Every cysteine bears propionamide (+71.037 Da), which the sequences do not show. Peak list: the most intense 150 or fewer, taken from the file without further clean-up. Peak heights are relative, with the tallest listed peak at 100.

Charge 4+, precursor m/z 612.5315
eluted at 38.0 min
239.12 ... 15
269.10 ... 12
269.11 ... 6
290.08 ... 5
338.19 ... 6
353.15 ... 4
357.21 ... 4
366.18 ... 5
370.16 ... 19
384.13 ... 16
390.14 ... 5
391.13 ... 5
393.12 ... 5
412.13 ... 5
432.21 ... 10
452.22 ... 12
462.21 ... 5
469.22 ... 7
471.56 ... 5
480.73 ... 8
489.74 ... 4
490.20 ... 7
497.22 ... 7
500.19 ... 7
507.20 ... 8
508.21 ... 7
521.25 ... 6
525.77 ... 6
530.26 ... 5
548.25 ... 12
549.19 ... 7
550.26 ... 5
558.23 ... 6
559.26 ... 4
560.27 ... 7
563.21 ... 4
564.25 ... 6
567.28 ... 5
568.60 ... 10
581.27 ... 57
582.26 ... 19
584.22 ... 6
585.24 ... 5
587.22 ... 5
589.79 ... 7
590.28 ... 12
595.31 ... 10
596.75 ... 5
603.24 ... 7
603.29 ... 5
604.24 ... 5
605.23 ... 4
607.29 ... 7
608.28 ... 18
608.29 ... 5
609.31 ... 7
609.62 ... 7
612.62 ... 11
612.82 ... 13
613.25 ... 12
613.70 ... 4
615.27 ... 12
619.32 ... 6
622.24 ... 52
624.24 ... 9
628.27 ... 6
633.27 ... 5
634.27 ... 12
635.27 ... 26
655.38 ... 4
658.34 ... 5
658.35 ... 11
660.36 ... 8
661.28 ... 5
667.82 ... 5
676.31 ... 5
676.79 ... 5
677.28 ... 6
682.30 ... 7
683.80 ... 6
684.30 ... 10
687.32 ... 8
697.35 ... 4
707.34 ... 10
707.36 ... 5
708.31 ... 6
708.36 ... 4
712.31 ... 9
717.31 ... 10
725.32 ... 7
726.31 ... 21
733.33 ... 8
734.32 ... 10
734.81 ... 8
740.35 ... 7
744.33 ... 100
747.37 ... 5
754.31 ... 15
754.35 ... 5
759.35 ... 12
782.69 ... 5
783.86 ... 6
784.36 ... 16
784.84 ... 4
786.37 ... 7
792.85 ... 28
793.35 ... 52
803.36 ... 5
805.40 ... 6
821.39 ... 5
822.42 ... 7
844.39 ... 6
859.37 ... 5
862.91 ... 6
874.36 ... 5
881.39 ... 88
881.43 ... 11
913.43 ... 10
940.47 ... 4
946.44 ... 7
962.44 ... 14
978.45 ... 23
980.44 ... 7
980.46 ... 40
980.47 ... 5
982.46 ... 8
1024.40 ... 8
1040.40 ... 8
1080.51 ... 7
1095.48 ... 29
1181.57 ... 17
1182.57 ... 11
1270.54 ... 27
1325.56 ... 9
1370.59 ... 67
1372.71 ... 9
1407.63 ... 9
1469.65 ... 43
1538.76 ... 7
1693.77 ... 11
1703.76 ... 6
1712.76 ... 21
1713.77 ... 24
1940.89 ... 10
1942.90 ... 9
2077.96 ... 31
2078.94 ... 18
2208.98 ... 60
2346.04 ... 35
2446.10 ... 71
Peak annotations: 239.12 b2, 290.08 int. CD, 338.19 y2, 357.21 int. DLK, 366.18 int. HDL, 370.16 b3, 384.13 int. MHD, 391.13 int. TCD, 432.21 b7++, 452.22 y3, 490.20 int. DVTC, 497.22 int. MHDL, 507.20 b4, 530.26 b9-H2O++, 548.25 y8++, 564.25 y4-NH3, 568.60 b14+++, 581.27 y4, 589.79 b10++, 604.24 b5-H2O, 608.28 precursor-NH3++++, 622.24 b5, 635.27 y9++, 676.79 y10-H2O++, 677.28 y10-NH3++, 717.31 b6-H2O, 725.32 b12-H2O++, 726.31 y5-H2O, 734.32 b12++, 744.33 y5, 782.69 y18+++, 783.86 b13++, 792.85 y12++, 793.35 y12++ isotope, 881.39 y6, 913.43 y14++, 962.44 y7-H2O, 978.45 b8, 980.46 y7, 1095.48 y8, 1370.59 y10, 1469.65 y11, 1703.76 b14, 1712.76 y13, 1713.77 y13 isotope, 1940.89 y15, 2077.96 y16, 2078.94 y16 isotope, 2208.98 y17, 2346.04 y18
Candidate peptides:
1. THMHDLKDVTCDVHYENYR 0.99
Formula: C104H155N31O34S2
Calculated monoisotopic mass: 2446.0794 Da
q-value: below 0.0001
Taxon: Homo sapiens

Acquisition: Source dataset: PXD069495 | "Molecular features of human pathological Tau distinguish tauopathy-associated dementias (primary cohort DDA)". Biological source: Homo sapiens. Recorded for this sample: material: cerebral cortex; clinical group: chronic traumatic encephalopathy; extract: sarkosyl-insoluble fraction. Proteolytic enzyme: trypsin. For these measurements the instrument was timsTOF Pro.